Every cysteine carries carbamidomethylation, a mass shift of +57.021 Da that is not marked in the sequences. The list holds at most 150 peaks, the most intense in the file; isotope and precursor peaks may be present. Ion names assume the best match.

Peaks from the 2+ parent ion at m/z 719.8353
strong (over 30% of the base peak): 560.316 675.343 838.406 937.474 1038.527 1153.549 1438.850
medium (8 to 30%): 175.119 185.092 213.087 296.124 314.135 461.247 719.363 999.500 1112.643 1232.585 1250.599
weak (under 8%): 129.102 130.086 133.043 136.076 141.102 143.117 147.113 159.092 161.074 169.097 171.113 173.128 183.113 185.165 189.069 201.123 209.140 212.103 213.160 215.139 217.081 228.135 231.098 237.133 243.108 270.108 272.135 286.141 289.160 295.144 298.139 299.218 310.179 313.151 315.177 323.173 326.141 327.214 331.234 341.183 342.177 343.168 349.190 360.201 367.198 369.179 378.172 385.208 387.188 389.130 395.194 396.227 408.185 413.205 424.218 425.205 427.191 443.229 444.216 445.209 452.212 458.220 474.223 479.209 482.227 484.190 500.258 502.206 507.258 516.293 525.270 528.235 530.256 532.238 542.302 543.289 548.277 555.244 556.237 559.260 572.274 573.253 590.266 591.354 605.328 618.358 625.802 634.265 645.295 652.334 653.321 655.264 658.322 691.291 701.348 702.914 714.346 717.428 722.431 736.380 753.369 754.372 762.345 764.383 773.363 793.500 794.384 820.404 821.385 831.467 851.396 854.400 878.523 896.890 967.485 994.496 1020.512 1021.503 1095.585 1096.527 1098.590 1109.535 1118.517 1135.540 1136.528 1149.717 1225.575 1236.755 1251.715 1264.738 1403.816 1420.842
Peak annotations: 175.119 -> y1+ +R, 289.160 -> y2+ +N, 360.201 -> y3+ +A, 461.247 -> y4+ +T, 560.316 -> y5+ +V, 675.343 -> y6+ +D, 838.406 -> y7+ +Y, 937.474 -> y8+ +V, 1038.527 -> y9+ +T, 1153.549 -> y10+ +D, 1250.599 -> y11+ +P, 625.802 -> y11++, 189.069 -> b2+ +GM, 272.135 -> y2-NH3+, 444.216 -> y4-NH3+, 542.302 -> y5-H2O+, 543.289 -> y5-NH3+, 658.322 -> y6-NH3+, 821.385 -> y7-NH3+, 1020.512 -> y9-H2O+, 1135.540 -> y10-H2O+, 1136.528 -> y10-NH3+, 1232.585 -> y11-H2O+, 484.190 -> b5-H2O+, 161.074 -> a2+, 173.128 -> internal-TV-CO, 183.113 -> internal-TV-H2O, 185.092 -> internal-PD-CO, 201.123 -> internal-TV, 213.087 -> internal-PD, 217.081 -> internal-DT, 296.124 -> internal-PDT-H2O, 314.135 -> internal-PDT, 387.188 -> internal-DVTA, 413.205 -> internal-PDTV, 691.291 -> internal-PDTVYD, 136.076 -> imm(Y)
First choice: GMPDTVYDVTANR
Match probability: 99%
Molecular formula: C60H95N17O22S
Calculated monoisotopic mass: 1437.6558 Da
Error: +0.2 ppm
Matched intensity: 57%
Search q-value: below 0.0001
Protein match: Uncharacterized protein (g.33435, A0A1B6ELS0)
Location: 156-168

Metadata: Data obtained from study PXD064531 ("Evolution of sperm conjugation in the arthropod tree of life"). Sample details: organism: Cuerna striata; material: spermatostyles (pooled from several males); extract: SDS-PAGE gel slice, in-gel tryptic digest; fraction: gel slice 3. Cleavage enzyme: trypsin. The instrument used was Orbitrap Fusion Lumos.